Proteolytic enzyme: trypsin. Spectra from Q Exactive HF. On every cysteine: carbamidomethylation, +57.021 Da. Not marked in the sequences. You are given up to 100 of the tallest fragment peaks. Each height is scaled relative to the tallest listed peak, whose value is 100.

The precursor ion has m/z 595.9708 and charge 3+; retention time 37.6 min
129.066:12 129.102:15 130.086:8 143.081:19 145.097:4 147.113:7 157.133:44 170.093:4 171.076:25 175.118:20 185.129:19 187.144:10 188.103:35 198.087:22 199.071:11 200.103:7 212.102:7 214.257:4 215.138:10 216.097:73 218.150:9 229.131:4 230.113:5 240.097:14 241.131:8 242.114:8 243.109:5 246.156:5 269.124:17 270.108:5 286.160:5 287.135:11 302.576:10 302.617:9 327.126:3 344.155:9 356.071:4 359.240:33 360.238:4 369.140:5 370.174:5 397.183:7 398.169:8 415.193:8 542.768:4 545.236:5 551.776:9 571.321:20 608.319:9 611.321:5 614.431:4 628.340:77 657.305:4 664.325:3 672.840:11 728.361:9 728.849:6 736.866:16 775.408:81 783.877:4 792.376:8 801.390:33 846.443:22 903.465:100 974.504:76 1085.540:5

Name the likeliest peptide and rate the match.
ALEQEIEEREAQAAAK
Estimated confidence: high

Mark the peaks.
y(1) 147.113 | y(2) 218.150 | y(3)++ 145.097 | y(10)++ 551.776 | y(11)++ 608.319 | y(12)++ 672.840 | y(13)++ 736.866 | y(14)++ 801.390 | b(2) 185.129 | y(1)-H2O 129.102 | y(1)-NH3 130.086 | y(10)-H2O++ 542.768 | y(12)-NH3++ 664.325 | y(13)-NH3++ 728.361 | a(2) 157.133
Likely interfering peptide: NTAGAFGPDLAR, 2+, precursor 595.30. Ions: y(1) 175.118 | b(2) 216.097 | y(2) 246.156 | b(3) 287.135 | b(4) 344.155 | y(3) 359.240 | b(5) 415.193 | y(5) 571.321 | y(6) 628.340 | y(7) 775.408 | y(8) 846.443 | y(9) 903.465 | y(10) 974.504